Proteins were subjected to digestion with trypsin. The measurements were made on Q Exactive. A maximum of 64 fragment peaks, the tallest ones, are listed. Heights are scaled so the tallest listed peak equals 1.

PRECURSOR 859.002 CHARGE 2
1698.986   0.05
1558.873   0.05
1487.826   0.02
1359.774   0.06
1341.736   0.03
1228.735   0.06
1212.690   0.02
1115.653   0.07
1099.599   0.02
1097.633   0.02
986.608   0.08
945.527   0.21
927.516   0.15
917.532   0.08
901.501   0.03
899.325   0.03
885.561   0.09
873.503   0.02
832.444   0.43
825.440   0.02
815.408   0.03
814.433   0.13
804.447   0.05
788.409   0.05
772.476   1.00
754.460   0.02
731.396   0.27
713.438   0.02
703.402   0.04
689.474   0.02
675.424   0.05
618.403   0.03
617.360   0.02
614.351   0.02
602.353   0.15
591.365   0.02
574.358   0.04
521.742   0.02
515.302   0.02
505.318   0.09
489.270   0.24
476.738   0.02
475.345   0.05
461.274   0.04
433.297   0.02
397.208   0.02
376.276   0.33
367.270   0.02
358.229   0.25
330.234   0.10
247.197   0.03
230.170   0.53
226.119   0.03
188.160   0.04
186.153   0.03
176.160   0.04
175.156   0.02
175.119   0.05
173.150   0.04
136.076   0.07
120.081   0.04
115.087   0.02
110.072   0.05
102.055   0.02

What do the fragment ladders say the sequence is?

Neutral precursor mass: 1715.989 Da, from m/z 859.002 at charge 2+.

The y-ion series, read from the C-terminus, with a start of 19.018 (water plus a proton):
y1 376.276: +357.258 = K(+229.16)
y2 505.318: +129.042 = E
y3 618.403: +113.085 = L/I
y4 675.424: +57.021 = G
y5 772.476: +97.052 = P
y6 885.561: +113.085 = L/I
y7 986.608: +101.047 = T
y8 1115.653: +129.045 = E
y9 1228.735: +113.082 = L/I
y10 1359.774: +131.039 = M
Going from the last y ion to the whole peptide (MH+): 357.22 = Q with the terminal +229.16

From a start of one proton (1.007), the b ions read from the N-terminal end:
b1 358.229: +357.222 = Q with the terminal +229.16
b2 489.270: +131.041 = M
b3 602.353: +113.083 = L/I
b4 731.396: +129.043 = E
b5 832.444: +101.048 = T
b6 945.527: +113.083 = L/I
b8 1099.599: +154.072 = a gap that fits G + P (order open)
b9 1212.690: +113.091 = L/I
b10 1341.736: +129.046 = E
Whole peptide (MH+, less water) minus the last b ion: 357.25 = K(+229.16)

The sequence assigned to this spectrum is (+229.16)-QMLETIPGLEK(+229.16), and its computed mass is 1715.990 Da. Telling L from I takes more than these masses.

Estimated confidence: 0.99
Annotation: immonium E at 102.06, whole tag at 230.17, a1 at 330.23, b1 at 358.23, y1 at 376.28, internal PGLE at 397.21, a2 at 461.27, b2 at 489.27, y2 at 505.32, a3 at 574.36, b3 at 602.35, y3 at 618.40, y4 at 675.42, a4 at 703.40, b4 at 731.40, y5-18 at 754.46, y5 at 772.48, a5 at 804.45, b5-18 at 814.43, b5 at 832.44, y6 at 885.56, a6 at 917.53, b6-18 at 927.52, b6 at 945.53, y7 at 986.61, y8-18 at 1097.63, b8 at 1099.60, y8 at 1115.65, b9 at 1212.69, y9 at 1228.74, b10 at 1341.74, y10 at 1359.77